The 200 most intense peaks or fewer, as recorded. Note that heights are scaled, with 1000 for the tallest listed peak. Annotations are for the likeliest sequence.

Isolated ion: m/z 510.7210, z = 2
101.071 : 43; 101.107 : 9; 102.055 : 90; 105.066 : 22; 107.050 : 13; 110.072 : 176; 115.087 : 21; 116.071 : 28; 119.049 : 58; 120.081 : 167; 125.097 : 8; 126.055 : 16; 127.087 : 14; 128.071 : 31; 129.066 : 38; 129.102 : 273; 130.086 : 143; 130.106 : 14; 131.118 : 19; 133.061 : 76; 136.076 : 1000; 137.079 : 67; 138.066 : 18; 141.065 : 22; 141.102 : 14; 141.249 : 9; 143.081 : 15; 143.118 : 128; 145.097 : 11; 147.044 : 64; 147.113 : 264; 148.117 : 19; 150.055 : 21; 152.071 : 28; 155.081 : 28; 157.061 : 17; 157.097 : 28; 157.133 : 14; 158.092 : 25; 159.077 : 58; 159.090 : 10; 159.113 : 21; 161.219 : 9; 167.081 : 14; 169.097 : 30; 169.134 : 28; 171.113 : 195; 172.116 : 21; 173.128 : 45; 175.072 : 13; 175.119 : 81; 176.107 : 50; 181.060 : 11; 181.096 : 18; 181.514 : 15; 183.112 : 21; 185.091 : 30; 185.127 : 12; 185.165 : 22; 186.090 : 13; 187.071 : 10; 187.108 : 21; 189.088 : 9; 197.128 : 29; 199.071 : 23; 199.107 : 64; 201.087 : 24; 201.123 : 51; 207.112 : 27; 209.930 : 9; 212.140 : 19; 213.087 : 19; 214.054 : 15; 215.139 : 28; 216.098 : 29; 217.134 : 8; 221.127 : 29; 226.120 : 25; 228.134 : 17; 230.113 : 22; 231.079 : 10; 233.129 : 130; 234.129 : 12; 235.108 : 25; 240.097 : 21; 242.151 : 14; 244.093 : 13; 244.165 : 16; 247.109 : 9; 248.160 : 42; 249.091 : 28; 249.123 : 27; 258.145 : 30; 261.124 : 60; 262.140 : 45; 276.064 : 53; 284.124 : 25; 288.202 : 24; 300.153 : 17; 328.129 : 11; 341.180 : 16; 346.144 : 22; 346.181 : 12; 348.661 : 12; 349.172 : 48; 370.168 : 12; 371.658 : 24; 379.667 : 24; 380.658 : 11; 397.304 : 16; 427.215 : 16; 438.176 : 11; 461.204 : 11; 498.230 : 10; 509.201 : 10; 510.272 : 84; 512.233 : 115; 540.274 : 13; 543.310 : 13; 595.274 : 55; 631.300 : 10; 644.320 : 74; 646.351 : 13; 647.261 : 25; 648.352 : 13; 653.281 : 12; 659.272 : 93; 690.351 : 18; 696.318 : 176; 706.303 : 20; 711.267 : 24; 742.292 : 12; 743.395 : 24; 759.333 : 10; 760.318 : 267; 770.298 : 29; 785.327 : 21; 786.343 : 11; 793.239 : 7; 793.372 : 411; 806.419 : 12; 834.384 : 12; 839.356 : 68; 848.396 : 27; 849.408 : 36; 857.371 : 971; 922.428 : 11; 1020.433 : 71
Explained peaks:
  136.076 imm. Y
  857.371 y7
  793.372 y7-CH4SO
  129.102 y1-H2O
  760.318 y6
  147.113 y1
  171.113 PT-CO internal
  696.318 y6-CH4SO
  130.086 y1-NH3
  233.129 a2
  659.272 y5
  1020.433 p
  839.356 y7-H2O
  137.079 imm. Y isotope
  199.107 PT internal
  261.124 b2
  595.274 y5-CH4SO
  349.172 y3
  262.140 y2
  249.091 TM(+15.99) internal
  711.267 PTM(+15.99)YSD internal
  371.658 y6-H2O²⁺
  346.144 PTM(+15.99) internal
  172.116 PT-CO internal isotope
  148.117 y1 isotope
  181.096 PT-H2O internal
  130.106 y1-H2O isotope
  231.079 TM(+15.99)-H2O internal
  101.107 imm. K
Ranked matches:
- YPTM(+15.99)YSDK, 0.99
Modified residues: oxidation on M4
Molecular formula: C45H65N9O16S
Calculated monoisotopic mass: 1019.4270 Da
Share of listed intensity explained: 58%
Backbone bonds with an ion: 6 of 7
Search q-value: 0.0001
Protein's organism: Danio rerio
Neutral mass: 1019.427 Da

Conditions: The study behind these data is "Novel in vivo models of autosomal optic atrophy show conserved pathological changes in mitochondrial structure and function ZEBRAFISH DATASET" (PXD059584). The specimen is from Danio rerio. Sample conditions: material: larval heads. The digesting enzyme was trypsin. What were the spectra measured on? Q Exactive. Where isotope peaks gave a fragment's charge, it was converted to its singly charged m/z.